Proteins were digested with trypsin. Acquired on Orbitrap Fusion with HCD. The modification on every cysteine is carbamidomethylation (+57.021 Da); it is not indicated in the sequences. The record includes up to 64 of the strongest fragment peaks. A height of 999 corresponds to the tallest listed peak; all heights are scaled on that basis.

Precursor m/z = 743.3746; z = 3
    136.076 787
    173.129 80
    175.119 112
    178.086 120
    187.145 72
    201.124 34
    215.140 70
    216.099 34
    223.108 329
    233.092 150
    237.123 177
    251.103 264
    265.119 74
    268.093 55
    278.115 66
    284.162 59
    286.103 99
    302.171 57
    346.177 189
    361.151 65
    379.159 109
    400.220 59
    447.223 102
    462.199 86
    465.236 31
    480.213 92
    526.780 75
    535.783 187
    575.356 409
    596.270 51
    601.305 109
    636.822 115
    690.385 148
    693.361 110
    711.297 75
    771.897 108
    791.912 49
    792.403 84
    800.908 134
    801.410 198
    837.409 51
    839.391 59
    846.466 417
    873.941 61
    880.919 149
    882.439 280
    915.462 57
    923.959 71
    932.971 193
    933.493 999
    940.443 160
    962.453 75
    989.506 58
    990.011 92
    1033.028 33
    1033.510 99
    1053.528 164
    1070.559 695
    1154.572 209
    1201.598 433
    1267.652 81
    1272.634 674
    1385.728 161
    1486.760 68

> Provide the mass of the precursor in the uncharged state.
2227.102 Da, found by subtracting 1.00728 from the m/z and multiplying the difference by 3.

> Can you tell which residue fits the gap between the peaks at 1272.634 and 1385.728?
Measured gap 113.094 versus residue mass 113.084: a match to leucine or isoleucine (L/I).

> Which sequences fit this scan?
YSLTYNTIAMHSGVDTSVLR (0.99)

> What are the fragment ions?
136.076 [imm(Y)]; 173.129 [internal SL-CO]; 175.119 [y1]; 187.145 [internal LT-CO]; 201.124 [internal SL]; 215.140 [internal LT]; 216.099 [internal NT]; 223.108 [a2]; 233.092 [b2-H2O]; 237.123 [internal TY-CO]; 251.103 [b2]; 265.119 [internal TY]; 278.115 [internal YN]; 284.162 [internal SLT-H2O]; 302.171 [internal SLT]; 346.177 [b3-H2O]; 361.151 [internal TYN-H2O]; 379.159 [internal TYN]; 400.220 [internal NTIA]; 447.223 [b4-H2O]; 465.236 [b4]; 480.213 [internal TYNT]; 526.780 [y10-H2O²⁺]; 535.783 [y10²⁺]; 575.356 [y5]; 601.305 [y11²⁺]; 636.822 [y12²⁺]; 690.385 [y6]; 693.361 [y13²⁺]; 791.912 [y15-H2O²⁺]; 792.403 [y15-NH3²⁺]; 800.908 [y15²⁺]; 801.410 [y15²⁺ M+1]; 846.466 [y8]; 882.439 [y16²⁺]; 923.959 [y17-H2O²⁺]; 932.971 [y17²⁺]; 933.493 [y9]; 962.453 [b18-NH3²⁺]; 989.506 [y18²⁺]; 990.011 [y18²⁺ M+1]; 1033.028 [y19²⁺]; 1053.528 [y10-NH3]; 1070.559 [y10]; 1201.598 [y11]; 1272.634 [y12]; 1385.728 [y13]; 1486.760 [y14]

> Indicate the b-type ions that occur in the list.
b2 and b4.

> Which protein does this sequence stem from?
Sestrin-2 (SESN2, P58004), residues 371 to 390.